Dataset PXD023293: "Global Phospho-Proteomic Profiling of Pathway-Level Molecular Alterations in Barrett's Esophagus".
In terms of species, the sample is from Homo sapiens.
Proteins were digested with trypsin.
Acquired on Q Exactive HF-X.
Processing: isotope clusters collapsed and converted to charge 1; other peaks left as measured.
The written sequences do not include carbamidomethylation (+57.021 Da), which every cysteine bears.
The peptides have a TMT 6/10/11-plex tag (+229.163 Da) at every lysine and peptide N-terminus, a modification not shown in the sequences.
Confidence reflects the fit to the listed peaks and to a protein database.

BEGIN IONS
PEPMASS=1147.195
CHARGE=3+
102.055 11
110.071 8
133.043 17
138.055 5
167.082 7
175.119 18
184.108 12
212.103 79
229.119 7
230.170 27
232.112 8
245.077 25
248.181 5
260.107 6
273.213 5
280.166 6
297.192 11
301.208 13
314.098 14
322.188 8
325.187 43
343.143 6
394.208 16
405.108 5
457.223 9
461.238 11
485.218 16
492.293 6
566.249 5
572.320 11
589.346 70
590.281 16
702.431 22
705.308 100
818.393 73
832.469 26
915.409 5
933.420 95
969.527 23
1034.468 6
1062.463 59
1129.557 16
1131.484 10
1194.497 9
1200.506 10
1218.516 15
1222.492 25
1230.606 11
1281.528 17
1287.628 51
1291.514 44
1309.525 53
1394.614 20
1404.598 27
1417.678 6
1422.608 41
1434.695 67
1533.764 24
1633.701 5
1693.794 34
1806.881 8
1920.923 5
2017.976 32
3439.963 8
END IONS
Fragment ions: b4 (705.308); b6 (933.420); int. PN (212.103); b5 (818.393); y5 (589.346); y12 (1434.695); b7 (1062.463); b9 (1309.525); y11 (1287.628); b9-H2O (1291.514); int. LPN (325.187); b10 (1422.608); y14 (1693.794); y17 (2017.976); b10-H2O (1404.598); intact tag (230.170); int. ED (245.077); b8 (1222.492); y13 (1533.764); y8 (969.527); y6 (702.431); a10 (1394.614); y1 (175.119); Imm-C(cam) (133.043); a9 (1281.528); b3 (590.281); y9 (1129.557); int. PNIC (485.218); b1 (301.208); int. PN-CO (184.108); b2 (461.238); y5-NH3 (572.320); y10 (1230.606); Imm-E (102.055); a8 (1194.497); Imm-H (110.071); y2 (322.188); y15 (1806.881); int. CV-CO (232.112); int. DI (229.119); int. CV (260.107); y4 (492.293); a7 (1034.468); y12-NH3 (1417.678); b12 (1633.701); int. CED (405.108); y16 (1920.923); b6-H2O (915.409); a1 (273.213)
Ranked matches:
#1 ACEDIDECSLPNICVFGTCH(ox)NLPGLFR 0.30
Observed mass: 3438.563 Da